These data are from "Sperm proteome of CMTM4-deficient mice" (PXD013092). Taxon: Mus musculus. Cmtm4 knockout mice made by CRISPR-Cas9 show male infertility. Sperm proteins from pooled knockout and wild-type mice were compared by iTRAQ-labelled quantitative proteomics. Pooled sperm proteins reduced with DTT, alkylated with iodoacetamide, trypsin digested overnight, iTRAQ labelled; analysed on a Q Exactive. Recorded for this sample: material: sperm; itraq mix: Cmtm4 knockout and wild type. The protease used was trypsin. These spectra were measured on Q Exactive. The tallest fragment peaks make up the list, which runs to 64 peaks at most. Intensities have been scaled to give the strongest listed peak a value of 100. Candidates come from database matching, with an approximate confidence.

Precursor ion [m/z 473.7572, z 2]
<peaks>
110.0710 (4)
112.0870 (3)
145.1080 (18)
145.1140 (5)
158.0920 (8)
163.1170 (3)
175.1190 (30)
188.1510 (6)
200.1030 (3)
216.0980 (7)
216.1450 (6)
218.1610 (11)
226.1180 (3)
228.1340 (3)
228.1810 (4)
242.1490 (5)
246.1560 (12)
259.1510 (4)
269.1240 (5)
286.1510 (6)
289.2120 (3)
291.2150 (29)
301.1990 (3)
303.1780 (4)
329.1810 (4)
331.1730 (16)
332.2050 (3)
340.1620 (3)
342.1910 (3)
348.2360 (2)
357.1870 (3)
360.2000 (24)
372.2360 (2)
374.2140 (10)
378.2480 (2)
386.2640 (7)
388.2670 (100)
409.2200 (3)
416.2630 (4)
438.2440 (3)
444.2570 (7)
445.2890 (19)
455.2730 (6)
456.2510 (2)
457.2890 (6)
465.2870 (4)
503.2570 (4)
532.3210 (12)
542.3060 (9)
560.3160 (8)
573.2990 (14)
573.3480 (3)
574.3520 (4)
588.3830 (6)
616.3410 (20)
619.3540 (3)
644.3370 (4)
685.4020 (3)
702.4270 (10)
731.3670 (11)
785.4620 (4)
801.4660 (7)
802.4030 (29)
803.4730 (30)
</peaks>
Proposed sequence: [iTRAQ4plex]-ADLEAQR
Reliability: confident, 99%
Modifications: an iTRAQ 4-plex tag on the N-terminus
Chemical formula: C36[13C]3H67N12[15N]O14
Precursor mass error: -0.3 ppm
Explained intensity: 29%
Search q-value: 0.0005
Protein's organism: Mus musculus
Precursor neutral mass: 945.500 Da
Order not fixed by the main ion series: none
Peak annotations:
- 112.0870: R-NH3 immonium
- 145.1080: intact tag
- 158.0920: y1-NH3
- 175.1190: y1
- 188.1510: a1
- 216.1450: b1
- 286.1510: y2-NH3
- 303.1780: y2
- 331.1730: b2
- 357.1870: y3-NH3
- 374.2140: y3
- 416.2630: a3
- 444.2570: b3
- 503.2570: y4
- 573.2990: b4
- 616.3410: y5
- 644.3370: b5
- 731.3670: y6